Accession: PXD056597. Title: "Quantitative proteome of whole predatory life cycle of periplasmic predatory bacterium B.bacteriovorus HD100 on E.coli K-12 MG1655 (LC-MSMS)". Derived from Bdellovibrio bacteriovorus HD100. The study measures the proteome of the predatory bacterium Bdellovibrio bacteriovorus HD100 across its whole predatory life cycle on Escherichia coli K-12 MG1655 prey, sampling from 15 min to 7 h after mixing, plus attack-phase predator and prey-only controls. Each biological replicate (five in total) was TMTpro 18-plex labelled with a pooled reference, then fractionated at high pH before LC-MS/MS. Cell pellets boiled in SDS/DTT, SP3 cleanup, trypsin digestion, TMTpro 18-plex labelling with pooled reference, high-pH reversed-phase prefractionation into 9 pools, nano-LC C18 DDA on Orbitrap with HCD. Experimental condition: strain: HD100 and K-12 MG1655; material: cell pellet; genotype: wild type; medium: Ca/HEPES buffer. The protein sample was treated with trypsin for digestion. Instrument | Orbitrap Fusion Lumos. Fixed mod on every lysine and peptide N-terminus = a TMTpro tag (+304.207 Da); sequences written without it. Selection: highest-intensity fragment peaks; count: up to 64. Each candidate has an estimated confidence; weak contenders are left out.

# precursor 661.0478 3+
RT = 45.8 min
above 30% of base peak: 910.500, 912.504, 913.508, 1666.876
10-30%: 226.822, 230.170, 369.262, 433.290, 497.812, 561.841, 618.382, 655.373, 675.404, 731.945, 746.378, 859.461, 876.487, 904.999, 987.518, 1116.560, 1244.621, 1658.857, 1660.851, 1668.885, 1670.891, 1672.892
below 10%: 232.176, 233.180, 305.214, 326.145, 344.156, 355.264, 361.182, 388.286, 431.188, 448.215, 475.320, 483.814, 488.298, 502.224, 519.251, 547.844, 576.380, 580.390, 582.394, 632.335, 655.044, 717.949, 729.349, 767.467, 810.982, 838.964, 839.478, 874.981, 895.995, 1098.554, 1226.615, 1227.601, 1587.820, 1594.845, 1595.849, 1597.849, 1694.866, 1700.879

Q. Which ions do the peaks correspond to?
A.
m/z 361.18: y3
m/z 448.22: y4
m/z 519.25: y5
m/z 632.34: y6
m/z 746.38: y7
m/z 859.46: y8
m/z 987.52: y9
m/z 1116.56: y10
m/z 1244.62: y11
m/z 369.26: b1^2
m/z 433.29: b2^2
m/z 497.81: b3^2
m/z 561.84: b4^2
m/z 618.38: b5^2
m/z 675.40: b6^2
m/z 731.95: b7^2
m/z 767.47: b8^2
m/z 810.98: b9^2
m/z 344.16: y3-NH3
m/z 431.19: y4-NH3
m/z 502.22: y5-NH3
m/z 729.35: y7-NH3
m/z 1098.55: y10-H2O
m/z 1226.62: y11-H2O
m/z 1227.60: y11-NH3
m/z 655.04: parent-H2O^3
m/z 655.37: parent-NH3^3
m/z 305.21: cleaved tag

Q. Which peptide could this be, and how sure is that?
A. KQEQINLASGER
Chance of being right: 99%
Alternatives: none close

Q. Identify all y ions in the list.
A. y3, y4, y5, y6, y7, y8, y9, y10 and y11.

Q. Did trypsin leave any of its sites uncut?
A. 1; cleavage was missed after K1.

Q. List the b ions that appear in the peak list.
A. b1, b2, b3, b4, b5, b6, b7, b8 and b9.

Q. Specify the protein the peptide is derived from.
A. Putative membrane protein with protease subunit (Bd2675, Q6MJU3), residues 198 to 209.